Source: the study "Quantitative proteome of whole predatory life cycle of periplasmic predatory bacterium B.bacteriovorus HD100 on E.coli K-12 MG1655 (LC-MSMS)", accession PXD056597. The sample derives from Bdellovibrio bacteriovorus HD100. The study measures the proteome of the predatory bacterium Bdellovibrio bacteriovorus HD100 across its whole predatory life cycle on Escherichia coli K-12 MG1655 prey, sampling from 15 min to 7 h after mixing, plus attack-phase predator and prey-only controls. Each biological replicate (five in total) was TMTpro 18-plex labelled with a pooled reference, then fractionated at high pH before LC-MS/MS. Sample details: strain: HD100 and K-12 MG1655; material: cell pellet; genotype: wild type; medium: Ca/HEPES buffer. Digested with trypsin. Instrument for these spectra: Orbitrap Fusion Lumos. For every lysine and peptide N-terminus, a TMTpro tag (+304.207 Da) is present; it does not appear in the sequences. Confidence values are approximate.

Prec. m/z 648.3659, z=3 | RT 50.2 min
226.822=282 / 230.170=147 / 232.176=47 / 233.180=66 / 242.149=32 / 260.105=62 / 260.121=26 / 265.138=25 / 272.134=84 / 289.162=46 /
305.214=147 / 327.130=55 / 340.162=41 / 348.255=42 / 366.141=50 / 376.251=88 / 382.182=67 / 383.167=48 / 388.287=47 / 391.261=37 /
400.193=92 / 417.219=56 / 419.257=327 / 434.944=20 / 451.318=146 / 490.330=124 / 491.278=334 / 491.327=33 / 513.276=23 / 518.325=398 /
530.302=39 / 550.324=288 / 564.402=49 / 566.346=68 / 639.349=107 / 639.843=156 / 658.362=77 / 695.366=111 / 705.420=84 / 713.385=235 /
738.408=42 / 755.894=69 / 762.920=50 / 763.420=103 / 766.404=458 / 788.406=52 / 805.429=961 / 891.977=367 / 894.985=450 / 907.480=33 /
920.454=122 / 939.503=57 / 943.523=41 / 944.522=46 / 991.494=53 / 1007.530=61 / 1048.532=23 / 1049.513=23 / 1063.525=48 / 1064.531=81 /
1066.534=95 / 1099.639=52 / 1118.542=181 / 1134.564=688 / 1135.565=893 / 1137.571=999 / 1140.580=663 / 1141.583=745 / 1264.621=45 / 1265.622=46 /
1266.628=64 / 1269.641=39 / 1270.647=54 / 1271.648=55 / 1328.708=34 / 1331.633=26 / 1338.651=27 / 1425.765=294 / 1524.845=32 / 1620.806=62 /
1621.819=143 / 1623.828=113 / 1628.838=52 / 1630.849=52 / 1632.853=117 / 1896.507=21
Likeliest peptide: NVPGGDYTIRDK
Reliability: near certain
Chemical formula: C73[13C]14H141N19[15N]4O26; Calculated mass: 1942.0769 Da; Matched intensity: 18%; Bond coverage: 6 of 11; Precursor neutral mass: 1942.076 Da; Order not shown by the fragments: G4-D6, Y7-R10
Fragment assignments:
305.214,cleaved tag
391.261,a1
419.257,b1
451.318,y1
490.330,a2
518.325,b2
550.324,y6++
566.346,y2
705.420,y3-NH3
713.385,y10++
762.920,y11++
1099.639,y6
1328.708,y9
1425.765,y10
1524.845,y11
Probably co-isolated: ADFGAIQNR, 2+, precursor 648.35. Ions: y2 289.162, y3 417.219, b2 491.278, y4 530.302, y6 658.362, b4 695.366, b5 766.404, y7 805.429, y8 920.454